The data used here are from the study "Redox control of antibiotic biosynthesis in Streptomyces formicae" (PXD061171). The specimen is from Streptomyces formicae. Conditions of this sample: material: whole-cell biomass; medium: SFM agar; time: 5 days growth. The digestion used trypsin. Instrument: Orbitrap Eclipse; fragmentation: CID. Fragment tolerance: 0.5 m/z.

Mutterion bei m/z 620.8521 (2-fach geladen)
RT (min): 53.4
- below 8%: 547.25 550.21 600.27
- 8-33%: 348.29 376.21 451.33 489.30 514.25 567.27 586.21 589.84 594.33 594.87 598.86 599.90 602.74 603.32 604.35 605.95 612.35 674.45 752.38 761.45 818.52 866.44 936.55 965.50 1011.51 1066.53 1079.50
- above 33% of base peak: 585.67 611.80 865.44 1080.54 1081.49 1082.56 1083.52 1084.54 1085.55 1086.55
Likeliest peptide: [TMTpro]-ALGQSGFTR - 0.99
Monoisotopic mass: 1239.6896 Da; Precursor mass error: +0.0 ppm; Bonds covered: 7 of 8; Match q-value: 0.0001; Precursor neutral mass: 1239.690 Da; Stretches of unproven order: G3-Q4
Assignments: [(567.27, "y5"), (752.38, "y7"), (865.44, "y8"), (376.21, "b1"), (489.30, "b2"), (674.45, "b4"), (761.45, "b5"), (818.52, "b6"), (965.50, "b7"), (1066.53, "b8"), (550.21, "y5-NH3"), (348.29, "a1 or y6++"), (611.80, "precursor-H2O++"), (866.44, "y8 M+1")]